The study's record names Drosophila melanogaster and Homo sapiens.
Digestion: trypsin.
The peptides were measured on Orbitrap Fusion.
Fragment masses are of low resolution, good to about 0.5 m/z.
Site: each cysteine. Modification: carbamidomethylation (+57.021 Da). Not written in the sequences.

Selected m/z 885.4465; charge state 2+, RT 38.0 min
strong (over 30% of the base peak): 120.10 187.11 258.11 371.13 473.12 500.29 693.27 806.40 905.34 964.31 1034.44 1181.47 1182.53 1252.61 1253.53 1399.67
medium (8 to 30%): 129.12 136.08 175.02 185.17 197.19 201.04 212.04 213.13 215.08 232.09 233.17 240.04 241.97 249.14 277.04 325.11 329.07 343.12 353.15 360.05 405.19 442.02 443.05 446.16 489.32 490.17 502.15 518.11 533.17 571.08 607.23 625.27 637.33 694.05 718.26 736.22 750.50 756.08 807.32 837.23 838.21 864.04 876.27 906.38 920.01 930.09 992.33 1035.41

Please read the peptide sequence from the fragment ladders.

The precursor, m/z 885.4465 with charge state 2+, has neutral mass 1768.878 Da.

y ladder, starting at 19.018 for water plus a proton, read from the C-terminus:
y1 175.02: +156.00 = R
y2 232.09: +57.07 = G
y4 446.16: +214.07 = a gap that may be D + V, or L/I + T (this step gives no order)
y5 533.17: +87.01 = S
y6 693.27: +160.10 = C(+57.02)
y7 806.40: +113.13 = L/I
y8 905.34: +98.94 = V
y9 1034.44: +129.10 = E
y10 1181.47: +147.03 = F
y11 1252.61: +71.14 = A
y12 1399.67: +147.06 = F
Last y ion to MH+: 370.22 = a gap, left open

b series (read from the N-terminus; start 1.007, a proton):
b ion 187.11: +186.10 = a gap that may be W, or A + D, or E + G, or S + V (this step gives no order)
b ion 258.11: +71.00 = A
b ion 371.13: +113.02 = L/I
b ion 518.11: +146.98 = F
b ion 736.22: +218.11 = a gap that may be A + F, or A + M(+15.99), or M + S (this step gives no order)
b ion 964.31: +228.09 = a gap that may be D + L/I, or E + V, or M + P, or N + N (this step gives no order)

Sequence with mass gaps: (186.10 Da)ALFAFEVLCS(214.07 Da)GR. Each L may be isoleucine.

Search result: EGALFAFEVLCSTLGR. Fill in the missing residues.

The gap of 186.10 is EG, calculated 186.064.
The gap of 214.07 is TL, calculated 214.132.
Peptide mass: 1768.882 Da (calculated).

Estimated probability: 99%
Fragment ions: y1 at 175.02, y2 at 232.09, y4 at 446.16, y5 at 533.17, y6 at 693.27, y7 at 806.40, y8 at 905.34, y9 at 1034.44, y10 at 1181.47, y11 at 1252.61, y12 at 1399.67, b2 at 187.11, b3 at 258.11, b4 at 371.13, b5 at 518.11, b7 at 736.22, b9 at 964.31, y2-NH3 at 215.08, b3-H2O at 240.04, b4-H2O at 353.15, b5-H2O at 500.29, b6-H2O at 571.08, b7-H2O at 718.26, a4 at 343.12, a5 at 490.17, precursor-H2O 2+ at 876.27, Imm-F at 120.10, y7 13C at 807.32, y8 13C at 906.38, y9 13C at 1035.41, y10 13C at 1182.53, y11 13C at 1253.53